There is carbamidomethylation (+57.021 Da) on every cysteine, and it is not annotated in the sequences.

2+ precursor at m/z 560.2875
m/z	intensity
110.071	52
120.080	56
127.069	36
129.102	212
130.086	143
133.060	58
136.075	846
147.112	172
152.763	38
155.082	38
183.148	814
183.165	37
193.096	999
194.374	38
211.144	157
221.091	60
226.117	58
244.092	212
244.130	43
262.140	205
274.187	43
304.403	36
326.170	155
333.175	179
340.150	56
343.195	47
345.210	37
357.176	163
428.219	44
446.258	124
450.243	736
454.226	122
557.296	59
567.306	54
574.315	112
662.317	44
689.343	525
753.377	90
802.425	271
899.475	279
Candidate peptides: {"GYPIDQLADK": "99%"}
Modified residues: none
Chemical formula: C50H78N12O17
Monoisotopic mass: 1118.5608 Da
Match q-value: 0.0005
Measured neutral mass: 1118.560 Da
Order not shown by the fragments: G1-Y2
Peak assignments:
110.071	52	none
120.080	56	none
127.069	36	none
129.102	212	y_1-H2O+
130.086	143	y_1-NH3+
133.060	58	none
136.075	846	immonium Y
147.112	172	y_1+
152.763	38	none
155.082	38	none
183.148	814	internal-PI-CO
183.165	37	none
193.096	999	a_2+
194.374	38	none
211.144	157	internal-PI
221.091	60	b_2+
226.117	58	none
244.092	212	internal-DQ
244.130	43	y_2-H2O+
262.140	205	y_2+
274.187	43	none
304.403	36	none
326.170	155	internal-PID
333.175	179	y_3+
340.150	56	none
343.195	47	none
345.210	37	none
357.176	163	internal-IDQ
428.219	44	none
446.258	124	y_4+
450.243	736	y_8++
454.226	122	internal-PIDQ
557.296	59	y_5-NH3+
567.306	54	none
574.315	112	y_5+
662.317	44	none
689.343	525	y_6+
753.377	90	none
802.425	271	y_7+
899.475	279	y_8+

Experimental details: Enzyme used for proteolysis: trypsin. These are HCD spectra acquired on Q Exactive.